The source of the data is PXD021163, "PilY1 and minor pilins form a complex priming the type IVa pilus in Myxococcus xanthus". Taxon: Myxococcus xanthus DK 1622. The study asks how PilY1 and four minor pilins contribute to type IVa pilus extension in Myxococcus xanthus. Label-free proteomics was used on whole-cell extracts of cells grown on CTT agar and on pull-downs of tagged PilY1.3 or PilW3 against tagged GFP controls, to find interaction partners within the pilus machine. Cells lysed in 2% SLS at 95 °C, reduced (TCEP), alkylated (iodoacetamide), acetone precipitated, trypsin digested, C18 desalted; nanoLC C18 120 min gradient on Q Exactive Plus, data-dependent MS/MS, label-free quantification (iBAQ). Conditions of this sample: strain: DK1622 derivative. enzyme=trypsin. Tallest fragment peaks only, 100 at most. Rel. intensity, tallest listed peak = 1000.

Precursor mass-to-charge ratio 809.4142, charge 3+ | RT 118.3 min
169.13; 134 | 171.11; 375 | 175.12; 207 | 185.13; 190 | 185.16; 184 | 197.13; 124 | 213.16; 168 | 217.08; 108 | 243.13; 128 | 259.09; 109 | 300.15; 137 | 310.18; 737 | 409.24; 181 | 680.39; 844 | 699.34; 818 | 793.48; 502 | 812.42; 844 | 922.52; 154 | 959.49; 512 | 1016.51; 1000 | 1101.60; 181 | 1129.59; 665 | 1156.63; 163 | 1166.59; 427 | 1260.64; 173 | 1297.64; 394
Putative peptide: VRVDNDIFGLMDEELGTLVYK
Match confidence: 0.50
Other possibilities: VRVDNDIFGIMDEELGTLVYK [0.50]
Measured neutral mass: 2425.221 Da
Ions assigned (first sequence): internal-GL (171.11), internal-LV-CO (185.16), internal-LV (213.16), internal-EL (243.13), internal-EE (259.09), internal-ELG (300.15), y2 (310.18), y3 (409.24), y6 (680.39), b6 (699.34), y7 (793.48), b7 (812.42), y8 (922.52), b8 (959.49), b9 (1016.51), a10 (1101.60), b10 (1129.59), y10 (1166.59), b11 (1260.64), y11 (1297.64)